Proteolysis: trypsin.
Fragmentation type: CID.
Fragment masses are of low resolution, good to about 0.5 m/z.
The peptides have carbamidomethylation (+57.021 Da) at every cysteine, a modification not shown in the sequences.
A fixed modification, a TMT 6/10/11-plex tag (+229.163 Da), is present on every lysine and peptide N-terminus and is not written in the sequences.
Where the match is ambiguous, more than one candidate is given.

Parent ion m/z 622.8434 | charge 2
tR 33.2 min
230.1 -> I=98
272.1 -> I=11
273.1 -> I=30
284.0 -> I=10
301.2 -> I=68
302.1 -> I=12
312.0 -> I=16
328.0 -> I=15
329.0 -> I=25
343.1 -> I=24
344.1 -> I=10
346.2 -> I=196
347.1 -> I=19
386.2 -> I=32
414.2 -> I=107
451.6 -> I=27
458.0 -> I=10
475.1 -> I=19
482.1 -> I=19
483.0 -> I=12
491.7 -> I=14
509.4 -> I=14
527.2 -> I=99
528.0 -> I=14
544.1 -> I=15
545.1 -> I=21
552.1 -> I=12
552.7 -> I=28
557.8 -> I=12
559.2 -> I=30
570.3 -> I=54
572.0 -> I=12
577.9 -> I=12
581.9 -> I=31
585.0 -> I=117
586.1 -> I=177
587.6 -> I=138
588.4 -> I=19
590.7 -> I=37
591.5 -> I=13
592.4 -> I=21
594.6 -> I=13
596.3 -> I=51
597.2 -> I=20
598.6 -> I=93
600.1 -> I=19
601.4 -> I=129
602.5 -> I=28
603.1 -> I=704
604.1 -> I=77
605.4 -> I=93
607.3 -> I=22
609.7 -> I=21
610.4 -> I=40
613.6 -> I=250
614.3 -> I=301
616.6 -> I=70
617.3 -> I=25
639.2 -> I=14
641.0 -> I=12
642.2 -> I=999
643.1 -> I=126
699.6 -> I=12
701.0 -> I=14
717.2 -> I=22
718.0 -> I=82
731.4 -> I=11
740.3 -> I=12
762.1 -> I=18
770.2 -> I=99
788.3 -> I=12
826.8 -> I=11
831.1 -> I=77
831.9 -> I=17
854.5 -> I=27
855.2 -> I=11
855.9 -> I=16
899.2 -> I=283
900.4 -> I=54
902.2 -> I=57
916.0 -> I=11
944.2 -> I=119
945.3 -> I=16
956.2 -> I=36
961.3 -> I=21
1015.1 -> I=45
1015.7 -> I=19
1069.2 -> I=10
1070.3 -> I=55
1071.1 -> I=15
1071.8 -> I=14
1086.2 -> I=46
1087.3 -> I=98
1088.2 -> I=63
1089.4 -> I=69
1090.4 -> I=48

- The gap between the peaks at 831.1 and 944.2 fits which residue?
  The gap comes to 113.1. The residue that fits is leucine or isoleucine (L/I), residue mass 113.1.

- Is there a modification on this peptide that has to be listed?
  No modifications to list.

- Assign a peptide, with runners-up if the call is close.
  ALLDQEGNR [0.99]

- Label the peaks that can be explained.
  273.1 a(1), 301.2 b(1), 329.0 y(3)-NH3, 346.2 y(3), 386.2 a(2), 414.2 b(2), 527.2 b(3), 585.0 y(5)-H2O, 586.1 y(5)-NH3, 603.1 y(5), 604.1 y(5) isotope, 613.6 precursor-H2O 2+, 642.2 b(4), 643.1 b(4) isotope, 718.0 y(6), 770.2 b(5), 831.1 y(7), 831.9 y(7) isotope, 899.2 b(6), 900.4 b(6) isotope, 944.2 y(8), 945.3 y(8) isotope, 956.2 b(7), 1070.3 b(8), 1071.1 b(8) isotope

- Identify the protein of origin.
  RAS guanyl-releasing protein 2 (Rasgrp2, Q9QUG9), residues 105 to 113.